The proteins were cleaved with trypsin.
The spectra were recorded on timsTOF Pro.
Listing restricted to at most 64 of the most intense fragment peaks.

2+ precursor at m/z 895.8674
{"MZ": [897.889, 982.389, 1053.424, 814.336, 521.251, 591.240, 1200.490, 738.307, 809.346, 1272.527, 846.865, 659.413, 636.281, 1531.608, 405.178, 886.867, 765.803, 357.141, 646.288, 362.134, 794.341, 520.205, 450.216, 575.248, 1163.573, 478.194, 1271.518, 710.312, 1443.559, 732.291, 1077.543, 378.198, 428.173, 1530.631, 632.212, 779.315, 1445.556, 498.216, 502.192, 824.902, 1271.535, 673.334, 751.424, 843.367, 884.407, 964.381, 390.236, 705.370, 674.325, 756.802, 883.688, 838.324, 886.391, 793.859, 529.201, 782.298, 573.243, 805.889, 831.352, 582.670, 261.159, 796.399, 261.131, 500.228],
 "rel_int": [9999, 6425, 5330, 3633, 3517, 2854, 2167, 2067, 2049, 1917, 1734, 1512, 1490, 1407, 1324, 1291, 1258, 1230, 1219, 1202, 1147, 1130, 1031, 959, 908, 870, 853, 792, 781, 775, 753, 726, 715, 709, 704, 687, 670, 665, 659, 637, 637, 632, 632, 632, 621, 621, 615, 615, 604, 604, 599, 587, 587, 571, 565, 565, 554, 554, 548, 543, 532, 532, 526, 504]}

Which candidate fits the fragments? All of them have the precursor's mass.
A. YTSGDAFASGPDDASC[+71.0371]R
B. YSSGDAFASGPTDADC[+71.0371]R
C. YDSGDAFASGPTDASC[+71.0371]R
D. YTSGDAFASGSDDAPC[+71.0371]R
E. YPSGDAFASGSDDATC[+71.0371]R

Option E, YPSGDAFASGSDDATC[+71.0371]R.

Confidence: 0.99
Assignments: internal-PSGD (357.141), b4 (405.178), y3 (450.216), b5-H2O (502.192), b5 (520.205), y4 (521.251), internal-PSGDAF (575.248), b6 (591.240), y5 (636.281), a7 (710.312), b7 (738.307), y15-H2O(2+) (756.802), y15(2+) (765.803), b8 (809.346), y16(2+) (814.336), y7 (838.324), precursor-H2O(2+) (886.867), y9-H2O (964.381), y9 (982.389), y10 (1053.424), y11 (1200.490), y12 (1271.535), y14 (1443.559), y15 (1530.631)